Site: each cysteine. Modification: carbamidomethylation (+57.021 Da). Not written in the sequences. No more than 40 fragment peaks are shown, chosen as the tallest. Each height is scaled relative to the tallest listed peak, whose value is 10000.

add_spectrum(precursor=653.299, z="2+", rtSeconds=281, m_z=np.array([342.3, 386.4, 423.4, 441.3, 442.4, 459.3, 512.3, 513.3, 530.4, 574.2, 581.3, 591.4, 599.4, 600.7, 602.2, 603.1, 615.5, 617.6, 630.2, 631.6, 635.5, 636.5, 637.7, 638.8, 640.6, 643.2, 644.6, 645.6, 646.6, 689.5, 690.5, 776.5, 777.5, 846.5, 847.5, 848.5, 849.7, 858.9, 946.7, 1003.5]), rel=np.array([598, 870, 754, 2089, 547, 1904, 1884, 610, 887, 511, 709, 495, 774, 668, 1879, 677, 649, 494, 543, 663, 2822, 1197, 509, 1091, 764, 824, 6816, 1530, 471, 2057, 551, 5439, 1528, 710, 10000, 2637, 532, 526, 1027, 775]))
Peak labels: 386.4 (y3), 602.2 (y5), 689.5 (y6), 776.5 (y7), 847.5 (y8), 946.7 (y9), 1003.5 (y10), 459.3 (b6), 530.4 (b7), 617.6 (b8), 342.3 (b5-H2O), 441.3 (b6-H2O), 512.3 (b7-H2O), 599.4 (b8-H2O), 644.6 (prec-H2O(2+)), 442.4 (b6-H2O+i), 513.3 (b7-H2O+i), 690.5 (y6+i), 777.5 (y7+i), 848.5 (y8+i)
ID: TGSGGVASSSESNR(+10) - 0.99
Mods: a heavy SILAC label on R14; Monoisotopic mass: 1304.5832 Da; Matched intensity: 72%; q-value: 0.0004; Protein: Splicing factor 3A subunit 2 (SF3A2, Q15428); Position in protein: 11-24; Neutral mass: 1304.583 Da

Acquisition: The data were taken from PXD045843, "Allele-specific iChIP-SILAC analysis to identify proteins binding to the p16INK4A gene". Sample from Homo sapiens. SILAC heavy/light cells mixed, anti-FLAG iChIP, short SDS-PAGE cut into 6 gel pieces, in-gel trypsin digestion; nano-LC C18 reversed phase on LTQ Orbitrap Velos. Sample conditions: strain: HCT116; material: cells; treatment: anti-FLAG immunoprecipitation (iChIP of p16INK4A locus). Proteins were cut into peptides with trypsin. The fragmentation method was CID, and the measurements were made on LTQ Orbitrap Velos. Fragments were measured at unit resolution, so match them within 0.5 m/z.